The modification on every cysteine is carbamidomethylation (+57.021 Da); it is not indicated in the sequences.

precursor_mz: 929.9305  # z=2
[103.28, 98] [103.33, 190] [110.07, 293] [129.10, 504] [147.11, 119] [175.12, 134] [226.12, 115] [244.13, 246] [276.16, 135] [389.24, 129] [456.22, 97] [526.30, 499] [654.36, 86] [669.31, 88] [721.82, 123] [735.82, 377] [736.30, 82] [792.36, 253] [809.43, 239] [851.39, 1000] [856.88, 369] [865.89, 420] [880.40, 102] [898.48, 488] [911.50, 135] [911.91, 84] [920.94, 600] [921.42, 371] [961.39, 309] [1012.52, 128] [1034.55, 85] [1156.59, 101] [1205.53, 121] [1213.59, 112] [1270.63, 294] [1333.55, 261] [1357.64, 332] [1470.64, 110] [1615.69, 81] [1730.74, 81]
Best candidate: KDEESGGGSNPFQHLEK - firm, 99%
Modified residues: none
Molecular formula: C78H119N23O30
Intensity explained: 72%
Neutral mass: 1857.846 Da
Residues the ladder does not order: G8-S9, P11-F12
Fragment assignments:
[103.28, 98](unassigned) [103.33, 190](unassigned) [110.07, 293](immonium H) [129.10, 504](y(1)-H2O) [147.11, 119](y(1)) [175.12, 134](unassigned) [226.12, 115](b(2)-H2O) [244.13, 246](b(2)) [276.16, 135](y(2)) [389.24, 129](y(3)) [456.22, 97](unassigned) [526.30, 499](y(4)) [654.36, 86](y(5)) [669.31, 88](unassigned) [721.82, 123](unassigned) [735.82, 377](b(14)^2+) [736.30, 82](unassigned) [792.36, 253](b(15)^2+) [809.43, 239](unassigned) [851.39, 1000](unassigned) [856.88, 369](b(16)^2+) [865.89, 420](y(16)^2+) [880.40, 102](unassigned) [898.48, 488](y(7)) [911.50, 135](unassigned) [911.91, 84](unassigned) [920.94, 600](parent-H2O^2+) [921.42, 371](parent-NH3^2+) [961.39, 309](b(10)) [1012.52, 128](y(8)) [1034.55, 85](unassigned) [1156.59, 101](y(10)) [1205.53, 121](unassigned) [1213.59, 112](y(11)) [1270.63, 294](y(12)) [1333.55, 261](b(13)) [1357.64, 332](y(13)) [1470.64, 110](b(14)) [1615.69, 81](unassigned) [1730.74, 81](y(16))

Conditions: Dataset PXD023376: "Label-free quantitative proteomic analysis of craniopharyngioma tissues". The biological source of the sample is Homo sapiens. Label-free proteomic comparison of the two craniopharyngioma subtypes, adamantinomatous (ACP) and papillary (PCP), using frozen tumor tissue. Six ACP and six PCP tumors were each analysed by single-run LC-MS/MS to find subtype-associated protein changes. Sample conditions: material: tumor tissue; clinical group: adamantinomatous craniopharyngioma. The proteins had been digested by trypsin. The mass spectrometer used was Q Exactive Plus, with HCD as the fragmentation method.